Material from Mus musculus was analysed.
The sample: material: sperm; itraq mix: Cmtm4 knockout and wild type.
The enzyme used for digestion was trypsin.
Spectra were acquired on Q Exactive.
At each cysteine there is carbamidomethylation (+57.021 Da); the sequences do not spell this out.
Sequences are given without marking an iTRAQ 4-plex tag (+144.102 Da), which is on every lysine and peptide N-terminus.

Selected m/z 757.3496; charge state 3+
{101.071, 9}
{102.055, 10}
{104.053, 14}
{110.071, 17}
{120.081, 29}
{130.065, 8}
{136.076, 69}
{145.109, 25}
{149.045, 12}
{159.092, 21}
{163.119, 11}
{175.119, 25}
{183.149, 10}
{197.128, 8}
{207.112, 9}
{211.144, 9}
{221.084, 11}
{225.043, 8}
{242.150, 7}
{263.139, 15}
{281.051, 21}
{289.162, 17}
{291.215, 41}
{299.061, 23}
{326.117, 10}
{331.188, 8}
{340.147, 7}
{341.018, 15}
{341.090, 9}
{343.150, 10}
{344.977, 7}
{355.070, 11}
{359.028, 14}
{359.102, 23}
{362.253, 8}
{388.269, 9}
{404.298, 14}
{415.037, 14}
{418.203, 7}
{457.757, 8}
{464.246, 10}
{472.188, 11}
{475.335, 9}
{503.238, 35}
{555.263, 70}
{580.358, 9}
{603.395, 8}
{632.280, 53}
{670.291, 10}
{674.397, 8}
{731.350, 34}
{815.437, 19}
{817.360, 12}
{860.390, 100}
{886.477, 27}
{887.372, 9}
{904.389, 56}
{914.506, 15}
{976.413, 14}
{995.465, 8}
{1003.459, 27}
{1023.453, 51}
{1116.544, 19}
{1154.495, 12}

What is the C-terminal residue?
Arginine (R)

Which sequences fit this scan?
WGDEVEYMLVSFDHENR 0.99

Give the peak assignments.
102.055,Imm-E
104.053,Imm-M
110.071,Imm-H
120.081,Imm-F
136.076,Imm-Y
145.109,tag ion
159.092,Imm-W
175.119,y1
289.162,y2
331.188,b1
418.203,y3
503.238,b3
555.263,y4
632.280,b4
670.291,y5
731.350,b5
817.360,y6
860.390,b6
887.372,y7-NH3
904.389,y7
995.465,a7
1003.459,y8
1023.453,b7
1116.544,y9
1154.495,b8

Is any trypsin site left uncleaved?
Missed sites: 0.

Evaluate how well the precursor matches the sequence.
theoretical_mz=757.3483; error=+1.7 ppm.

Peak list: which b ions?
b1, b3, b4, b5, b6, b7 and b8.